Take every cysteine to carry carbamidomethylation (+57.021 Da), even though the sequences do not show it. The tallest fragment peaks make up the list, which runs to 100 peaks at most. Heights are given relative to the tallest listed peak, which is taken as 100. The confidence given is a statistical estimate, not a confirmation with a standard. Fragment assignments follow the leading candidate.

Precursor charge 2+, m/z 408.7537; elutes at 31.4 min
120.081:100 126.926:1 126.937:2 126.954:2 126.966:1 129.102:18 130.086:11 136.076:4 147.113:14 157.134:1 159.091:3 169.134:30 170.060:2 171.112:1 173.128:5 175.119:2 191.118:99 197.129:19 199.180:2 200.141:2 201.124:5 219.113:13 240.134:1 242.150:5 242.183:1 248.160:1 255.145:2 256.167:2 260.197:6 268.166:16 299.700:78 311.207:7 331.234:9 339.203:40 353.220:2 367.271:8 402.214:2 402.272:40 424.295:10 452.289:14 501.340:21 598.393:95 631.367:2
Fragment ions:
m/z 147.113: y1
m/z 260.197: y2
m/z 331.234: y3
m/z 402.272: y4
m/z 501.340: y5
m/z 598.393: y6
m/z 299.700: y6^2+
m/z 219.113: b2
m/z 129.102: y1-18
m/z 130.086: y1-17
m/z 191.118: a2
m/z 169.134: int. PV-28
m/z 171.112: int. VA
m/z 197.129: int. PV
m/z 242.150: int. VAA
m/z 256.167: int. AAL
m/z 268.166: int. PVA
m/z 339.203: int. PVAA
m/z 452.289: int. PVAAL
m/z 120.081: immonium F
First choice: AFPVAALK
Confidence: very high
Chemical formula: C40H65N9O9; Matched intensity: 90%; Bonds covered: 6 of 7; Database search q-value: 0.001; Precursor neutral mass: 815.493 Da

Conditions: The protease used was trypsin. For these spectra the fragmentation method was HCD.